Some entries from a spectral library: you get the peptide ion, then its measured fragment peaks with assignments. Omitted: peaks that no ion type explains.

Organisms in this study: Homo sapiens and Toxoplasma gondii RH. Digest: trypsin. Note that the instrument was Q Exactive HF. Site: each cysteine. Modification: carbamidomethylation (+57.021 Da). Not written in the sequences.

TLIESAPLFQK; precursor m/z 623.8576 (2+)
120.081 (4) [immonium F] 129.103 (2) [y1-H2O] 183.150 (5) [int(PL-CO)]
187.145 (31) [a2] 211.145 (5) [int(PL)] 215.139 (21) [b2]
243.134 (4) [int(IE)] 258.146 (3) [y2-NH3] 275.171 (2) [y2]
276.136 (4) [int(FQ)] 358.213 (3) [int(PLF)] 422.242 (14) [y3]
486.274 (10) [int(PLFQ)] 632.378 (63) [y5] 703.415 (14) [y6]
790.448 (46) [y7] 901.476 (16) [y8-H2O] 919.488 (54) [y8]
1032.572 (100) [y9]
Estimated probability: 99%